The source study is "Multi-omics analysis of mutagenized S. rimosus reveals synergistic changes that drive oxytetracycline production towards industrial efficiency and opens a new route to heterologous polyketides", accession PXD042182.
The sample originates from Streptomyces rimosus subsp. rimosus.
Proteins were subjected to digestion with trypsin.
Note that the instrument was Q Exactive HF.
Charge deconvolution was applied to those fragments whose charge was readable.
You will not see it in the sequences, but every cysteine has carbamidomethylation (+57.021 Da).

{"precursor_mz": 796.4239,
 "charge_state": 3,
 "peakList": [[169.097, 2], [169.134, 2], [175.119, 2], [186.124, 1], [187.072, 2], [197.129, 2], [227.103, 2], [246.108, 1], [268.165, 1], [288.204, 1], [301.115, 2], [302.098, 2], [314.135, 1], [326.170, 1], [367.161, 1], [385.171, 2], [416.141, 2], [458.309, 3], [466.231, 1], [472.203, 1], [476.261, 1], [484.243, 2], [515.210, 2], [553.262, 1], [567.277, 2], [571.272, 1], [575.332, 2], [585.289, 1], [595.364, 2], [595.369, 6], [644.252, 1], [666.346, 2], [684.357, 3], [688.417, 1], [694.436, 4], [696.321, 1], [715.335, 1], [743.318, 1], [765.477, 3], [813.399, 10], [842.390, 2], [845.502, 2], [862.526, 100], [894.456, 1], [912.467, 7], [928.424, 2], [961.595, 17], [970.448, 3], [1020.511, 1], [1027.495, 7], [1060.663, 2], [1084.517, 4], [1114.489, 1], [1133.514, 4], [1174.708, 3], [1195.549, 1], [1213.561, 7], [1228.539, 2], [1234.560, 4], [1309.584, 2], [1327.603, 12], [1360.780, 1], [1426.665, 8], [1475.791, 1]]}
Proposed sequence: VPESASIEVDGENVVPAVHAVLR
Certainty: probable, 85%
Also possible: PVESASIEVDGENVVPAVHAVLR, outside chance, 10%
Modifications: none; Formula: C104H171N29O35; Error: +0.3 ppm; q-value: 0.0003; Taxon: Streptomyces rimosus; Order taken from the database: V1-P2, S4-A5, A20-V21
Fragment assignments for the leading candidate: y8 at 862.53, y9 at 961.60, b13 at 1327.60, b8 at 813.40, b14 at 1426.67, b9 at 912.47, b12 at 1213.56, b10 at 1027.50, y5 at 595.37, b11 at 1084.52, y6 at 694.44, y7 at 765.48, b7 at 684.36, y11 at 1174.71, y4 at 458.31, PA internal at 169.10, y1 at 175.12, DGEN internal at 416.14, y8-NH3 at 845.50, DGE internal at 302.10, b7-H2O at 666.35, GE internal at 187.07, b13-H2O at 1309.58, PE internal at 227.10, a2 at 169.13, PESA internal at 385.17, b5 at 484.24, b2 at 197.13, y10 at 1060.66, PAVHAV internal at 575.33, GEN internal at 301.12, b12-H2O at 1195.55, b6 at 571.27, y14 at 1475.79, VPA internal at 268.17, PESASI internal at 585.29, b9-H2O at 894.46, SAS internal at 246.11, PAVHA internal at 476.26, PESAS internal at 472.20, PES internal at 314.14, y13 at 1360.78, b3 at 326.17, b6-H2O at 553.26, b5-H2O at 466.23, y2 at 288.20